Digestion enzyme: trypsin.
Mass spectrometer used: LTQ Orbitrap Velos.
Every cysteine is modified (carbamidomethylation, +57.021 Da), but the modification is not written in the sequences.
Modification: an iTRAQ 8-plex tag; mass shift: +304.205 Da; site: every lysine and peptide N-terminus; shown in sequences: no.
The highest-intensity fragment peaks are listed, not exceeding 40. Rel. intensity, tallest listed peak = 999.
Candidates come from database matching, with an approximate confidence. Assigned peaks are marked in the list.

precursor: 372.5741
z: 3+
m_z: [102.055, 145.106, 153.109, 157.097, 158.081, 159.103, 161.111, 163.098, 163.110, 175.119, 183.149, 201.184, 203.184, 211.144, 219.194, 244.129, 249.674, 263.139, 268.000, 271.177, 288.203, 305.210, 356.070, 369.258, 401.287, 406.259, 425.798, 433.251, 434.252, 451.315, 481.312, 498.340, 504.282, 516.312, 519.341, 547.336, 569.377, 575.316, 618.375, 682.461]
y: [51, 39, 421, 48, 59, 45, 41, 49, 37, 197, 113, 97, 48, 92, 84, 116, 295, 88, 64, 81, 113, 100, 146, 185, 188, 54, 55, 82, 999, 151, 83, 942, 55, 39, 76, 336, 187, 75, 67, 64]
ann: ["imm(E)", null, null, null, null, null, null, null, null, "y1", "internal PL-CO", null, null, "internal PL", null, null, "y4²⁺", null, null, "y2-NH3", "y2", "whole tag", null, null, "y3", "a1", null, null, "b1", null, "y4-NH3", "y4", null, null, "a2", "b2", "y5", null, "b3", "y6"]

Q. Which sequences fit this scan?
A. EIAPLLR
Chance of being right: 0.99

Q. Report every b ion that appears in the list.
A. b1, b2 and b3.

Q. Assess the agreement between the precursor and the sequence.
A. Calc. m/z 372.5745, error -1.1 ppm.

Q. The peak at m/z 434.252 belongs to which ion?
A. m/z 434.252: b1, the first residue (E), charge 1+.